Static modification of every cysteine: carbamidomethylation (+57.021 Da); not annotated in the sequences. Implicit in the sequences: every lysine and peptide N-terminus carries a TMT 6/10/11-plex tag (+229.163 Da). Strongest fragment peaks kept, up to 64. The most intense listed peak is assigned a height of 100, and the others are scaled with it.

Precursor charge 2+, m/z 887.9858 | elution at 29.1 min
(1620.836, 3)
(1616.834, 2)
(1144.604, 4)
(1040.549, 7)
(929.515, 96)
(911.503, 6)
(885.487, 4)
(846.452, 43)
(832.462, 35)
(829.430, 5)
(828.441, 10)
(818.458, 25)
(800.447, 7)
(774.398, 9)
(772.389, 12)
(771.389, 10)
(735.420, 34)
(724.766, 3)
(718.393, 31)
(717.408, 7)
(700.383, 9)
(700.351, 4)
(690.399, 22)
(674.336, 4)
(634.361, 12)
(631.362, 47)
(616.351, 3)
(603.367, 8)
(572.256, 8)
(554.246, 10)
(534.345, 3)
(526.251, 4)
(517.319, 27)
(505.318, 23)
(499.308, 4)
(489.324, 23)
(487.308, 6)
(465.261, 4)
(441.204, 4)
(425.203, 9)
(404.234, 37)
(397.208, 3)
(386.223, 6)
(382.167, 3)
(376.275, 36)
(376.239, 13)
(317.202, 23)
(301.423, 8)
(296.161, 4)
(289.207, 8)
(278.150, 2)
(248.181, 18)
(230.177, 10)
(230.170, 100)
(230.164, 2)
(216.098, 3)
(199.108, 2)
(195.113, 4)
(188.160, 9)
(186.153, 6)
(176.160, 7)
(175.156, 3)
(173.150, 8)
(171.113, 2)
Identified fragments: 171.113 (PT-CO internal), 195.113 (PP internal), 199.108 (PT internal), 216.098 (SQ internal), 230.170 (intact tag), 278.150 (PPT-H2O internal), 289.207 (a1), 296.161 (PPT internal), 317.202 (b1), 376.239 (a2), 376.275 (y1), 386.223 (b2-H2O), 404.234 (b2), 425.203 (PPTE internal), 465.261 (y6 2+), 487.308 (y2-H2O), 489.324 (a3), 499.308 (b3-H2O), 505.318 (y2), 517.319 (b3), 554.246 (PPTEE internal), 603.367 (a4), 616.351 (y3-H2O), 631.362 (b4), 634.361 (y3), 690.399 (a5), 700.383 (b5-H2O), 718.393 (b5), 818.458 (a6), 828.441 (b6-H2O), 829.430 (b6-NH3), 832.462 (y5), 846.452 (b6), 911.503 (y6-H2O), 929.515 (y6), 1040.549 (b8), 1144.604 (y8)
Ranked matches: {"SSLNSQPPTEEK": "confident, 99%"}
Modified residues: only the fixed ones | Elemental formula: C70[13C]8H129N17[15N]2O27 | Calculated monoisotopic mass: 1773.9514 Da | Precursor error: +3.2 ppm | Cleavages seen: 11 of 11 | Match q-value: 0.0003 | Protein match: E3 ubiquitin-protein ligase MYCBP2 (Mycbp2, Q7TPH6) | Protein positions: 3142-3153 | Taxon: Mus musculus | Stretches of unproven order: none

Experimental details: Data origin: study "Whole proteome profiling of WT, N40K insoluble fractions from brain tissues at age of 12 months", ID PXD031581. Material from Mus musculus was analysed. Conditions of this sample: run type: fraction series; material: hippocampus; time: 12 months of age; extract: RIPA-insoluble fraction (8 M urea, 2% SDS); tmt mix: wild type and N40K transgenic; fraction: 32. For digestion, trypsin was used. MS/MS on Q Exactive HF, fragmentation by HCD.